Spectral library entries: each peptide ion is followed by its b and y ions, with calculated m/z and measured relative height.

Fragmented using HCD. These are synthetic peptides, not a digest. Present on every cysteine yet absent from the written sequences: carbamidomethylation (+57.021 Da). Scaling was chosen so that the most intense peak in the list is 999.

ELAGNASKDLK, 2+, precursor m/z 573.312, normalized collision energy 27
147.113	241	y1
243.134	384	b2
260.197	999	y2
314.171	54	b3
371.193	18	b4
375.224	83	y3
388.219	24	y7 2+
416.730	122	y8 2+
452.248	594	y9 2+
485.235	20	b5
503.319	50	y4
508.790	240	y10 2+
590.351	204	y5
661.388	218	y6
771.400	14	b8
775.431	159	y7
832.452	541	y8
886.427	665	b9
903.489	979	y9
999.511	127	b10
1016.573	18	y10

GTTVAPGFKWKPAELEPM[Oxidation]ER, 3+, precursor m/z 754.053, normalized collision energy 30
159.076	36	b2
175.119	49	y1
260.124	61	b3
359.193	122	b4
430.237	152	b9 2+
544.258	145	y9 2+
548.250	196	y4
608.306	52	y10 2+
677.292	50	y5
731.372	32	b8
765.393	26	y12 2+
790.376	72	y6
838.927	32	y13 2+
867.438	61	y14 2+
915.964	999	y15 2+
951.483	465	y16 2+
990.456	44	y8
1001.017	110	y17 2+
1051.541	65	y18 2+
1087.509	411	y9
1173.641	54	b11
1215.604	38	y10
1401.683	62	y11

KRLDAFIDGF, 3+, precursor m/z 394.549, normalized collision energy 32
166.086	999	y1
223.108	261	y2
257.161	29	b4 2+
285.203	24	b2
292.679	67	b5 2+
366.214	195	b6 2+
398.287	26	b3
422.756	47	b7 2+
480.269	66	b8 2+
508.780	15	b9 2+
513.314	247	b4
584.352	400	b5
731.420	929	b6
844.504	32	b7

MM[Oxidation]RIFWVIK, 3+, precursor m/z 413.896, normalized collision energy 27
147.113	673	y1
260.197	488	y2
359.265	197	y3
435.184	116	b3
481.303	212	y7 2+
545.345	345	y4
548.268	124	b4
554.820	999	y8 2+
692.413	147	y5
881.416	185	b6
980.484	138	b7

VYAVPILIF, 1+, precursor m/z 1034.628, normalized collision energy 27
166.086	6	y1
263.139	216	b2
279.170	32	y2
334.176	857	b3
392.254	90	y3
433.245	240	b4
505.338	10	y4
530.297	75	b5
602.391	999	y5
643.381	114	b6
701.460	57	y6
756.465	173	b7
869.549	88	b8

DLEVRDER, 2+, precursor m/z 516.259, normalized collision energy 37
175.119	264	y1
229.118	135	b2
288.148	14	y4 2+
304.162	999	y2
337.683	257	y5 2+
358.161	83	b3
419.188	56	y3
457.229	9	b4
458.746	317	y7 2+
575.290	3	y4
613.330	155	b5
674.358	5	y5
728.357	340	b6
803.401	5	y6
857.400	32	b7

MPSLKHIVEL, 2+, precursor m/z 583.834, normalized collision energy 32
132.102	304	y1
229.101	97	b2
261.145	280	y2
316.133	205	b3
347.689	34	b6 2+
360.213	89	y3
404.231	314	b7 2+
426.271	181	y7 2+
429.217	97	b4
453.765	316	b8 2+
469.787	72	y8 2+
473.297	34	y4
518.313	999	y9 2+
557.312	189	b5
610.356	347	y5
694.370	165	b6
738.451	235	y6
807.455	832	b7
851.535	119	y7
906.523	517	b8
938.567	589	y8
1035.620	673	y9

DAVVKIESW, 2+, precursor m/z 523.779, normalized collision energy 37
187.071	999	b2
205.097	535	y1
286.140	560	b3
292.129	496	y2
385.208	135	b4
421.172	53	y3
534.256	43	y4
626.387	71	b6
662.351	460	y5
755.430	49	b7
761.419	445	y6
860.488	70	y7